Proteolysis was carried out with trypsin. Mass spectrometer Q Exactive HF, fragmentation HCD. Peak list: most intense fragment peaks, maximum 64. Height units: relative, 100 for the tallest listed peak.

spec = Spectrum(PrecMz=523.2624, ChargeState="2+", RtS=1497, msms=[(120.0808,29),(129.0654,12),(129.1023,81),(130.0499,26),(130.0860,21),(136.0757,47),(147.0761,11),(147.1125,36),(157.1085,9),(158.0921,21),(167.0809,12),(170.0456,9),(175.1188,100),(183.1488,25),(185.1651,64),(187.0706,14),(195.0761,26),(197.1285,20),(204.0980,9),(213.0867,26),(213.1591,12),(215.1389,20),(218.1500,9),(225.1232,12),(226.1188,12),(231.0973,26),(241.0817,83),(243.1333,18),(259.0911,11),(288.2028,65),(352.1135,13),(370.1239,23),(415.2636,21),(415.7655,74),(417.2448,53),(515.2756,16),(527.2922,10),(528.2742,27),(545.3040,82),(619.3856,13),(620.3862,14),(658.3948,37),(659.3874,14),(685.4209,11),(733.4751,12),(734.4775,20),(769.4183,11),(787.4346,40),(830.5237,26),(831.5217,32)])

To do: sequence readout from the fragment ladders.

The precursor ion (m/z 523.2624, charge 2+) has a neutral mass of 1044.510 Da.

Series: y; read from: C-terminus; start: water plus a proton (19.018):
y1 175.1188: +156.1010 = R
y2 288.2028: +113.0840 = L/I
y3 417.2448: +129.0420 = E
y4 545.3040: +128.0592 = Q
y6 787.4346: +242.1306 = perhaps E + L/I, or K + N (order unknown)
Last y ion to whole peptide (MH+): 258.08 = possibly E + E

These steps get as far as <258.08><242.1306>QELR, leaving the gaps open. Mass does not tell L from I, so L stands for either.

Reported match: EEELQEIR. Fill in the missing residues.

Gap 258.08 -> EE (258.085)
Gap 242.1306 -> EL (242.127)
Its calculated mass is 1044.509 Da, and the precursor gives 1044.510.

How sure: 99%
Peak identities: y_1-H2O (157.1085), y_1-NH3 (158.0921), y_1 (175.1188), internal-EL-CO (215.1389), internal-EL-H2O (225.1232), a_2 (231.0973), b_2-H2O (241.0817), internal-EL (243.1333), b_2 (259.0911), y_2 (288.2028), b_3-H2O (370.1239), y_3 (417.2448), y_4-H2O (527.2922), y_4-NH3 (528.2742), y_4 (545.3040), y_6-H2O (769.4183), y_6 (787.4346)